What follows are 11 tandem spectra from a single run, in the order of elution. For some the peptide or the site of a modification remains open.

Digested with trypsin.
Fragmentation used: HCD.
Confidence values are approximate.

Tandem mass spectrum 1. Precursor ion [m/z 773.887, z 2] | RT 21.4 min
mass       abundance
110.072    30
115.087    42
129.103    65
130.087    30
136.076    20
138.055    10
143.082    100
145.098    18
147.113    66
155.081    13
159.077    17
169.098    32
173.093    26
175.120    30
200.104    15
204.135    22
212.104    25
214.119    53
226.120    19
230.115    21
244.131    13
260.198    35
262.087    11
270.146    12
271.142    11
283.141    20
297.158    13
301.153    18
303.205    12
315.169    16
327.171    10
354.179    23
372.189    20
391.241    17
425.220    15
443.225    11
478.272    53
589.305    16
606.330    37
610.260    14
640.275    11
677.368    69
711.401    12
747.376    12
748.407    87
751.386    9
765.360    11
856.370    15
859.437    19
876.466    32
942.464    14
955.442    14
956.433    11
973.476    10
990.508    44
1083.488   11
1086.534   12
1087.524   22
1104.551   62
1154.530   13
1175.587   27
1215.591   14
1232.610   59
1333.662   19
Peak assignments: 115.087 is a2, 129.103 is y1-H2O, 130.087 is y1-NH3, 143.082 is b2, 145.098 is internal AT-CO, 147.113 is y1, 155.081 is internal AT-H2O, 159.077 is internal TG, 173.093 is internal AT, 200.104 is internal QA, 212.104 is internal ATG-H2O, 214.119 is b3, 226.120 is internal AAT-H2O, 230.115 is internal ATG, 244.131 is internal AAT, 260.198 is y2, 271.142 is internal QAA, 297.158 is b4-H2O, 301.153 is internal AATG, 315.169 is b4, 354.179 is b5-H2O, 372.189 is b5, 391.241 is y3, 425.220 is b6-H2O, 443.225 is b6, 478.272 is y4, 589.305 is y5-NH3, 606.330 is y5, 677.368 is y6, 748.407 is y7, 859.437 is y8-NH3, 876.466 is y8, 973.476 is y9-NH3, 990.508 is y9, 1086.534 is y10-H2O, 1087.524 is y10-NH3, 1104.551 is y10, 1175.587 is y11, 1215.591 is y12-NH3, 1232.610 is y12, 1333.662 is y13
Putative peptide: AAATGANNQAAQSMLK
Estimated confidence: leaning
Alternative assignments: none in contention
Neutral mass: 1545.759 Da

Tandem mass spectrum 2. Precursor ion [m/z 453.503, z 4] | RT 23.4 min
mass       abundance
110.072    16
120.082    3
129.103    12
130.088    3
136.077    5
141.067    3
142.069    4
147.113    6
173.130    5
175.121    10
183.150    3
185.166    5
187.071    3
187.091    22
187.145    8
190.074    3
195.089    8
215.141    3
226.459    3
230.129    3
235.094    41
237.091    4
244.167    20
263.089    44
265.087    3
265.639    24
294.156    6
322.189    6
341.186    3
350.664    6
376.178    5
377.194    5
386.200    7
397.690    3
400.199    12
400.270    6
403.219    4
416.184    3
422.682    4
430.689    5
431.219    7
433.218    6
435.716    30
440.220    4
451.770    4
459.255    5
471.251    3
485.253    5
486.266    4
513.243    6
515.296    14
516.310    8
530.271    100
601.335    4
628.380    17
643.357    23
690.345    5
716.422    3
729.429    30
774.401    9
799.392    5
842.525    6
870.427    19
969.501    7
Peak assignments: 110.072 is H immonium, 129.103 is y1-H2O, 130.088 is y1-NH3, 147.113 is y1, 195.089 is b2, 244.167 is y2, 294.156 is b3, 350.664 is b7^2, 400.199 is b8^2, 400.270 is y3, 431.219 is b4, 435.716 is b9^2, 471.251 is b14^3, 485.253 is b10^2, 486.266 is internal TLDR, 515.296 is y4, 628.380 is y5, 729.429 is y6, 799.392 is b8, 842.525 is y7, 870.427 is b9, 969.501 is b10
Putative peptide: GHVHPN(deam)GVAVITLDRPK
Estimated confidence: tentative
Alternative assignments: GHVHPN(deam)GVAVLTLDRPK (tentative)
Neutral mass: 1809.983 Da

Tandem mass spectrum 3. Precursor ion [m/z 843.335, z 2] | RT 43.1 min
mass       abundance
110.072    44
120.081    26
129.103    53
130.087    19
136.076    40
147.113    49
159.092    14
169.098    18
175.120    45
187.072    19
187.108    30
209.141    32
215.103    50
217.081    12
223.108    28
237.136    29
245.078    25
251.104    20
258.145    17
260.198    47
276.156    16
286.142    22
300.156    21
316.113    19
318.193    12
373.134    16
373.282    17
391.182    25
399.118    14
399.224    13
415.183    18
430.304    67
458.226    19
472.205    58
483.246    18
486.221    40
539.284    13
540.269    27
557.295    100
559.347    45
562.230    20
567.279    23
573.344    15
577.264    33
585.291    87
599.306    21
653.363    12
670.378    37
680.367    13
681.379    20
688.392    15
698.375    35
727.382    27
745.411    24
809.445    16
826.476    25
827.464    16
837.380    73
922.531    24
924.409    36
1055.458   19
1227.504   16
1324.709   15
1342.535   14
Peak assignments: 129.103 is y1-H2O, 130.087 is y1-NH3, 136.076 is Y immonium, 147.113 is y1, 159.092 is W immonium, 187.108 is a2, 215.103 is b2, 258.145 is y2-H2O, 276.156 is y2, 391.182 is y3, 562.230 is internal PYWD, 577.264 is y4, 837.380 is y6, 924.409 is y7, 1055.458 is y8, 1227.504 is y10, 1342.535 is y11
Putative peptide: VDEN(deam)GDMSPYWDEK
Estimated confidence: fairly confident
Alternative assignments: none in contention
Chemical formula: C72H100N16O29S; Neutral mass: 1684.655 Da; Order not fixed by the main ion series: V1-D2, G5-D6, P9-Y10

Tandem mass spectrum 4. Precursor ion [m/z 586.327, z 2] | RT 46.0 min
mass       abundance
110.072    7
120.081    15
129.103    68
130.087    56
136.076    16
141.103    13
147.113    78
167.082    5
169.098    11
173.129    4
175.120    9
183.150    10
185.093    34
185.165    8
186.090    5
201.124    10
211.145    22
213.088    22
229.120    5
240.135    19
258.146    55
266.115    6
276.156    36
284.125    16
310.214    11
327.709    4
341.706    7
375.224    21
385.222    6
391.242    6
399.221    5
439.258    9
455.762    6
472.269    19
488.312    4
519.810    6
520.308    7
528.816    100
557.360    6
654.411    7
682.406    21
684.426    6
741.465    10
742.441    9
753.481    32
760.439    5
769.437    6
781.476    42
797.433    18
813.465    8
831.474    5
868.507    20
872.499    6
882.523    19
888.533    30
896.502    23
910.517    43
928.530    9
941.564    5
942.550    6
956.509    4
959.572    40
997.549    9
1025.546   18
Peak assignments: 120.081 is F immonium, 129.103 is y1-H2O, 130.087 is y1-NH3, 141.103 is internal PA-CO, 147.113 is y1, 169.098 is internal PA, 183.150 is internal PL-CO, 185.093 is a2, 201.124 is internal VE-CO, 211.145 is internal PL, 213.088 is b2, 229.120 is internal VE, 258.146 is y2-H2O, 266.115 is b3-H2O, 276.156 is y2, 284.125 is b3, 310.214 is internal PLV, 375.224 is y3, 399.221 is b7^2, 439.258 is internal PLVE, 472.269 is internal PAFR, 488.312 is y4, 519.810 is y9-H2O^2, 520.308 is y9-H2O^2 13C, 528.816 is y9^2, 682.406 is internal PAFRPL, 741.465 is y6, 769.437 is a7, 797.433 is b7, 868.507 is a8, 888.533 is y7, 896.502 is b8, 941.564 is y8-H2O, 942.550 is y8-NH3, 959.572 is y8, 997.549 is a9, 1025.546 is b9
Putative peptide: DPAFRPLVEK
Estimated confidence: confident
Alternative assignments: none in contention
Chemical formula: C54H86N14O15; Neutral mass: 1170.639 Da; Specificity: one end was not made by the enzyme; Order not fixed by the main ion series: R5-P6

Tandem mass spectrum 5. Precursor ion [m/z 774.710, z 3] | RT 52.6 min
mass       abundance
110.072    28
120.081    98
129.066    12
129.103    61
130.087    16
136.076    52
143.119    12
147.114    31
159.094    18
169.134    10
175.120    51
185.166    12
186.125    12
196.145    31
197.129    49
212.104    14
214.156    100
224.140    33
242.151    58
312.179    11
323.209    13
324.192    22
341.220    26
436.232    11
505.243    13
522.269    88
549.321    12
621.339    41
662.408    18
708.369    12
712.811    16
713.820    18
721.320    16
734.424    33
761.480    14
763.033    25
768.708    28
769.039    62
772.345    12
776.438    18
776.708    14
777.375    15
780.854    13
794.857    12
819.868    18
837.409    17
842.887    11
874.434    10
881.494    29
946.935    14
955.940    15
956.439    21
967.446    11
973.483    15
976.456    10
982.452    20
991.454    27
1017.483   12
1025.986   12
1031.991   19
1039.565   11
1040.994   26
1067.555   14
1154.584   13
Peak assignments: 120.081 is F immonium, 136.076 is Y immonium, 169.134 is internal VP-CO, 175.120 is y1, 186.125 is internal GK, 197.129 is internal VP, 214.156 is a2, 224.140 is b2-H2O, 242.151 is b2, 323.209 is b3-H2O, 324.192 is b3-NH3, 341.220 is b3, 505.243 is y4-NH3, 522.269 is y4, 621.339 is y5, 712.811 is b14-NH3^2, 721.320 is b14^2, 734.424 is y6, 768.708 is precursor-H2O^3, 769.039 is precursor-NH3^3, 794.857 is b15^2, 819.868 is y14^2, 842.887 is b16-NH3^2, 881.494 is y7, 946.935 is y17-H2O^2, 955.940 is y17^2, 956.439 is y17^2 13C, 982.452 is y18-H2O^2, 991.454 is y18^2, 1031.991 is y19-H2O^2, 1040.994 is y19^2, 1067.555 is y9, 1154.584 is y10
Putative peptide: QLVASGKPDSFSGEFLVPSYR with a potassium ion in place of a proton (+37.956 Da) (unlocalised)
Estimated confidence: fairly confident
Alternative assignments: none in contention
Neutral mass: 2321.108 Da

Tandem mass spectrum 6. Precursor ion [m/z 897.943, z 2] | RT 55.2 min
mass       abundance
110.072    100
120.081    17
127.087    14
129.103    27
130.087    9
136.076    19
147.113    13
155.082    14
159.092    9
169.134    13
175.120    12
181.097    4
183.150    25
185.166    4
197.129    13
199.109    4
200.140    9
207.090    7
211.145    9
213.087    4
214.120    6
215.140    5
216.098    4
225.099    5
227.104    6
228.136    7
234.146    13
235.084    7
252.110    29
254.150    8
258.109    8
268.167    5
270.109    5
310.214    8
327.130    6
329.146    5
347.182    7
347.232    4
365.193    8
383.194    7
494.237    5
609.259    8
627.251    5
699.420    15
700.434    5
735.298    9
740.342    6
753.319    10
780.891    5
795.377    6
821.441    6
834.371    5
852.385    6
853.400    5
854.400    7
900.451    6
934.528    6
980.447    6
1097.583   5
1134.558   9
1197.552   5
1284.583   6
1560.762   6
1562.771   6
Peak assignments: 136.076 is Y immonium, 175.120 is y1, 258.109 is b3, 329.146 is b4, 699.420 is y6, 853.400 is y15-NH3^2
Putative peptide: ADAALDYM(ox)DIPVSQIR via the M+1 peak
Estimated confidence: tentative
Alternative assignments: none in contention
Neutral mass: 1793.871 Da (M+1 peak)

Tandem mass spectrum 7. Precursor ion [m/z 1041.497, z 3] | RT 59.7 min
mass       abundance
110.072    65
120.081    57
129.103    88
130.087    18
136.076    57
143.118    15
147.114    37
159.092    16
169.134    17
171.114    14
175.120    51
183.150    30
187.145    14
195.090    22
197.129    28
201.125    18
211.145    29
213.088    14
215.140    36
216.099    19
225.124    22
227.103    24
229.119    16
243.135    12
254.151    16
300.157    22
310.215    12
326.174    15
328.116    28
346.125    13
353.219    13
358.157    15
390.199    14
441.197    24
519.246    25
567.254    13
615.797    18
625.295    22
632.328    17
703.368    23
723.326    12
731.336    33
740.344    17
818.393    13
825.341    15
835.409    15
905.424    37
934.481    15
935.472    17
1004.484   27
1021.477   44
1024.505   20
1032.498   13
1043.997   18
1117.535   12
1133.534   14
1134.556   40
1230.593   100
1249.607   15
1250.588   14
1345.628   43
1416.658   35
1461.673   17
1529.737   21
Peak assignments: 110.072 is H immonium, 129.103 is y1-H2O, 130.087 is y1-NH3, 147.114 is y1, 169.134 is internal PV-CO, 187.145 is internal TI-CO, 197.129 is internal PV, 201.125 is internal LD-CO, 213.088 is internal DP, 215.140 is internal TI, 216.099 is b2, 225.124 is internal IE-H2O, 227.103 is internal PE, 229.119 is internal LD, 243.135 is internal IE, 254.151 is internal GPV, 300.157 is internal LAD, 310.215 is internal PVL, 326.174 is internal PEV, 328.116 is internal DET-H2O, 346.125 is internal DET, 390.199 is y3, 441.197 is internal DPEV, 519.246 is y4, 567.254 is b5, 615.797 is y11^2, 625.295 is b12^2, 632.328 is y5, 703.368 is y6, 731.336 is b14-H2O^2, 740.344 is b14^2, 818.393 is y7, 825.341 is b8, 905.424 is y8, 1004.484 is y9, 1021.477 is b10, 1117.535 is b11-NH3, 1133.534 is y10, 1134.556 is b11, 1230.593 is y11, 1345.628 is y12, 1416.658 is y13, 1461.673 is b14-H2O, 1529.737 is y14
Putative peptide: SQDVHSNGPVLDETILADPEVSDAIENEK via the M+1 peak
Estimated confidence: confident
Alternative assignments: none in contention
Chemical formula: C131H209N35O53; Neutral mass: 3121.469 Da (M+1 peak); Order not fixed by the main ion series: S1-Q2, D3-H5, S6-G8, P9-V10, E13-T14, N27-E28

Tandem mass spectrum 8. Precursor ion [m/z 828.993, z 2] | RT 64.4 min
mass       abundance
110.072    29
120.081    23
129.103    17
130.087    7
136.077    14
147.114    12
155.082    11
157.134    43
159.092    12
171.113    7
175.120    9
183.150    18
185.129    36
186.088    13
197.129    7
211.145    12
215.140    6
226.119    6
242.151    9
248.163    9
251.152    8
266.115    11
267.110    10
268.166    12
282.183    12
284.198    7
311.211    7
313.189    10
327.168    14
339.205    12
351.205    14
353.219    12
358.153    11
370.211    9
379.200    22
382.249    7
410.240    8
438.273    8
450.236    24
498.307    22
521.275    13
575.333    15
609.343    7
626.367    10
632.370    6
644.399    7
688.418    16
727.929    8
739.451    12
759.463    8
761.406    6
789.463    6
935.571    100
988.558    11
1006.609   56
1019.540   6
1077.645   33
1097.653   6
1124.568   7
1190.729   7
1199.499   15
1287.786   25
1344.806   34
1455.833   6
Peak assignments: 110.072 is H immonium, 129.103 is y1-H2O, 130.087 is y1-NH3, 147.114 is y1, 155.082 is internal GP, 157.134 is a2, 183.150 is internal PL-CO, 185.129 is b2, 186.088 is internal QG, 197.129 is internal PV, 211.145 is internal PL, 215.140 is internal LT, 242.151 is internal LQ, 248.163 is y2, 251.152 is internal HL, 268.166 is internal GPL, 282.183 is internal PLA, 313.189 is b3, 339.205 is internal GPLA, 353.219 is internal PLAA, 370.211 is b4, 438.273 is internal PVLQ, 450.236 is b5-NH3, 498.307 is y4, 575.333 is internal PVLQH, 609.343 is y5-NH3, 626.367 is y5, 644.399 is y12^2, 688.418 is internal PVLQHL, 727.929 is y14-H2O^2, 739.451 is y6, 935.571 is y8, 1006.609 is y9, 1077.645 is y10, 1190.729 is y11, 1287.786 is y12, 1344.806 is y13, 1455.833 is y14-NH3
Putative peptide: ALQGPLAAPVLQHLTK
Estimated confidence: confident
Alternative assignments: none in contention
Chemical formula: C76H129N21O20; Neutral mass: 1655.971 Da; Specificity: one end was not made by the enzyme; Order not fixed by the main ion series: A1-L2, P9-V10, H13-L14

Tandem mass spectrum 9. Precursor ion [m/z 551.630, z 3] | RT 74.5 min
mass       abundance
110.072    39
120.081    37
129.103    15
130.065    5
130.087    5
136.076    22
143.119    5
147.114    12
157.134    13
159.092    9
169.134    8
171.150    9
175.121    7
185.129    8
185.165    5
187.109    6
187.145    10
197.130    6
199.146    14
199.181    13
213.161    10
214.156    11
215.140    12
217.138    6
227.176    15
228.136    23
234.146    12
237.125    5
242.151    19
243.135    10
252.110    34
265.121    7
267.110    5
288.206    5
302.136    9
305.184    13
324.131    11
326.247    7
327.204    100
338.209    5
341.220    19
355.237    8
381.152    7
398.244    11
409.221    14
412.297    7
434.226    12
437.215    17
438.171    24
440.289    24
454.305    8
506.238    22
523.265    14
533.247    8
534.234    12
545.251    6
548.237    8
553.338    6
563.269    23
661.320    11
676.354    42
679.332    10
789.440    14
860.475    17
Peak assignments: 129.103 is y1-H2O, 130.087 is y1-NH3, 136.076 is Y immonium, 147.114 is y1, 187.145 is a2, 197.130 is b2-H2O, 215.140 is b2, 234.146 is y2, 302.136 is internal TEA, 305.184 is y3, 434.226 is y4, 563.269 is y5, 661.320 is b6-H2O, 676.354 is y6, 679.332 is b6, 789.440 is y7, 860.475 is y8
Putative peptide: LTYTEAIAILEEASK via the M+1 peak
Estimated confidence: confident
Alternative assignments: none in contention
Chemical formula: C74H122N16O26; Neutral mass: 1651.868 Da (M+1 peak); Order not fixed by the main ion series: L1-T2, Y3-A6

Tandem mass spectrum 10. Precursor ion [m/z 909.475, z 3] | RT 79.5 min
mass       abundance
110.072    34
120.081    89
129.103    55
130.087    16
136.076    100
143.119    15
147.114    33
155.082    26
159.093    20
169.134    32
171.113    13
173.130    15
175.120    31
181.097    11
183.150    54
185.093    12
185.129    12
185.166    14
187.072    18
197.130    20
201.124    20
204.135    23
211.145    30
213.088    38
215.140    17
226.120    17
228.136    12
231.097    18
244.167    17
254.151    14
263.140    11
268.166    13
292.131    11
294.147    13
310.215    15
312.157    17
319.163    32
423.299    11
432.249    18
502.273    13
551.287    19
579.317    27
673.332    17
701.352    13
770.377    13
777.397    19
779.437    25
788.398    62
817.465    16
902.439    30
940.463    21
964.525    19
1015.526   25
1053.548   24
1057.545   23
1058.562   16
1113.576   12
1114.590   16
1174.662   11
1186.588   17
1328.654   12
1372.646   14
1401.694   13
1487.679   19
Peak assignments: 120.081 is F immonium, 129.103 is y1-H2O, 130.087 is y1-NH3, 147.114 is y1, 185.129 is b2, 204.135 is y2, 319.163 is y3, 432.249 is y4, 579.317 is y5, 779.437 is y7, 1057.545 is y9, 1186.588 is y10, 1372.646 is y12, 1487.679 is y13
Putative peptide: LAQLLIEKETVDGEEFMSLFIDGK via the M+1 peak
Estimated confidence: fairly confident
Alternative assignments: none in contention
Chemical formula: C123H197N27O40S; Neutral mass: 2725.403 Da (M+1 peak); Order not fixed by the main ion series: L1-A2, Q3-V11, G13-E14, F16-M17, S18-L19

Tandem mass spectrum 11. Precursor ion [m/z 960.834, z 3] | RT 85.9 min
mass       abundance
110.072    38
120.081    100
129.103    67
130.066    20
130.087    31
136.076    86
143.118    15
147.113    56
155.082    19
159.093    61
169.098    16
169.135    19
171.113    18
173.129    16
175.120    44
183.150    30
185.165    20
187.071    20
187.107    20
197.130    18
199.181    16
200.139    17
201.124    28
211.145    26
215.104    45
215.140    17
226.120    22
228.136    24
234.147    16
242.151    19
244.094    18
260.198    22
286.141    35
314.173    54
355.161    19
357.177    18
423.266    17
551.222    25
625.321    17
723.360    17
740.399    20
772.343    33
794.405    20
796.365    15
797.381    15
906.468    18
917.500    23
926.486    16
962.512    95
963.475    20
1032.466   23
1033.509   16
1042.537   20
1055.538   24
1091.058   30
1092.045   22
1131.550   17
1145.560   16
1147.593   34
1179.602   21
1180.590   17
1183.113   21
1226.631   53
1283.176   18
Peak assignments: 129.103 is y1-H2O, 130.087 is y1-NH3, 136.076 is Y immonium, 147.113 is y1, 187.107 is a2, 215.104 is b2, 260.198 is y2, 314.173 is b3, 423.266 is y3, 625.321 is y5, 926.486 is y8, 1055.538 is y9, 1091.058 is y19^2, 1147.593 is y20^2, 1183.113 is y21^2, 1226.631 is y22^2, 1283.176 is y23^2
Putative peptide: VDVLSALAEVALEREDLETSLSDYLK via the M+2 peak
Estimated confidence: tentative
Alternative assignments: VDVLSALAEVALEREDIETSLSDYLK via the M+2 peak (tentative)
Neutral mass: 2879.480 Da (M+2 peak)